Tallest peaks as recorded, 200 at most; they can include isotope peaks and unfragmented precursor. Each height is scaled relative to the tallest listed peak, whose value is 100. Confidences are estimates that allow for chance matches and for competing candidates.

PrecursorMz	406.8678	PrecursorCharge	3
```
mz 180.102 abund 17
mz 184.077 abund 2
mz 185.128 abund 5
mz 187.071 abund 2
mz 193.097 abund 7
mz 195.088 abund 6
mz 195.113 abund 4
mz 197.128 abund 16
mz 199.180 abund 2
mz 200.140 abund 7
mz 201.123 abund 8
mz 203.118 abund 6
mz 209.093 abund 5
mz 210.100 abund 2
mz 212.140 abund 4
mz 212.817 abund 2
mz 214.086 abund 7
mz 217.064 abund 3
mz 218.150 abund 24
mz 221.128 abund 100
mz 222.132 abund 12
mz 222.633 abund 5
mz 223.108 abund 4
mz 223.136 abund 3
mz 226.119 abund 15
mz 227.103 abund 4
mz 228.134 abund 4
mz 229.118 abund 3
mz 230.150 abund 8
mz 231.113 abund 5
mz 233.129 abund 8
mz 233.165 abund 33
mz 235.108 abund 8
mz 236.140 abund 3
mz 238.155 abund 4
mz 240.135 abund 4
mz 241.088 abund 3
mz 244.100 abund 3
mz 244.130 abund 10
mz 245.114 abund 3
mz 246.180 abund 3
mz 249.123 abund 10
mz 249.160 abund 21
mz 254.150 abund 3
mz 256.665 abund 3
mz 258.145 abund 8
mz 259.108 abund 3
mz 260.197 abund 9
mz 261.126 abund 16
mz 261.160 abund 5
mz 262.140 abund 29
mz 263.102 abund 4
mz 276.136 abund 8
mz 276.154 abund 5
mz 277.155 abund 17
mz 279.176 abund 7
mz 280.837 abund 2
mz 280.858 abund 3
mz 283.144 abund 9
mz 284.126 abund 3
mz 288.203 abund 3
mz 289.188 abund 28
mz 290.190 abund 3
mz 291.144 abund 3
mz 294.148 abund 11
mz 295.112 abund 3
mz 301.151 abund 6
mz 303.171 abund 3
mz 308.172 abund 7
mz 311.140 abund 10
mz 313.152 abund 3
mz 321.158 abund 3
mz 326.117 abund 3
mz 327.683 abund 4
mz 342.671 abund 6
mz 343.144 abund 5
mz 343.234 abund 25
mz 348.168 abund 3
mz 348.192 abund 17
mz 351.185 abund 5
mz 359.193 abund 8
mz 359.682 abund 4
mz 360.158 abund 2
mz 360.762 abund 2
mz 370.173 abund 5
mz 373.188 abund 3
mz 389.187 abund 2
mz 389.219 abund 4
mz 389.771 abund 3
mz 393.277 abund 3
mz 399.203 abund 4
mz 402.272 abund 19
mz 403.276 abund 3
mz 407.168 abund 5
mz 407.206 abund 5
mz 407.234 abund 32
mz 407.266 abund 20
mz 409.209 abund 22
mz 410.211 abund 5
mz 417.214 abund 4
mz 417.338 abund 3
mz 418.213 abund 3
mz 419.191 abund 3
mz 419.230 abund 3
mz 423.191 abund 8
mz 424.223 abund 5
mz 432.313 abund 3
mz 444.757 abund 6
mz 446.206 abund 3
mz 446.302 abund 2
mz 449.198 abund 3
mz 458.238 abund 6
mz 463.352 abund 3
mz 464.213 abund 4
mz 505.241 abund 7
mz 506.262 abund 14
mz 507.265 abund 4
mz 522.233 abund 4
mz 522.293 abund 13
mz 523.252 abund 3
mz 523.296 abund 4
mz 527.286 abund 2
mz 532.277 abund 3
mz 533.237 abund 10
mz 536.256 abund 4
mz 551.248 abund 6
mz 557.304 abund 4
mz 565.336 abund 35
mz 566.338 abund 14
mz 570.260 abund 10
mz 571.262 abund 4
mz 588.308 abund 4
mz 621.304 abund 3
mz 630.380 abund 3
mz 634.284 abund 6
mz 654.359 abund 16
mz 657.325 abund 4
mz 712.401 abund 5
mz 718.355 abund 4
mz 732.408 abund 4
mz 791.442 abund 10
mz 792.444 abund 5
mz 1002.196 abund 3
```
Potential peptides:
* M[Oxidation]KPYIFM[Oxidation]EK 90%
PTMs: oxidation on M1 and oxidation on M7
Formula: C56H87N11O15S2
Mass error: -0.7 ppm
Intensity explained: 8%
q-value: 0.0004
Source protein: Small ribosomal subunit protein uS2 (rpsB, Q8KBK6)
Species: Chlorobaculum tepidum
Residues the ladder does not order: M1-K2, E8-K9
Explained peaks: y2+ (276.154), y3+ (423.191), y4+ (570.260), b2+ (276.136), b3+ (373.188), b4+ (536.256), y2-H2O+ (258.145), y3-CH4SO+ (359.193), y4-CH4SO+ (506.262), b2-CH4SO+ (212.140), b2-NH3+ (259.108), b6-CH4SO+ (732.408), y4-CH4SO+ 13C (507.265), y4+ 13C (571.262)

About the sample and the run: Sample: Chlorobaculum tepidum TLS. Recorded for this sample: material: whole cell lysate; time: 40 hours post incubation. Proteolysis: trypsin. Peptides were fragmented with HCD.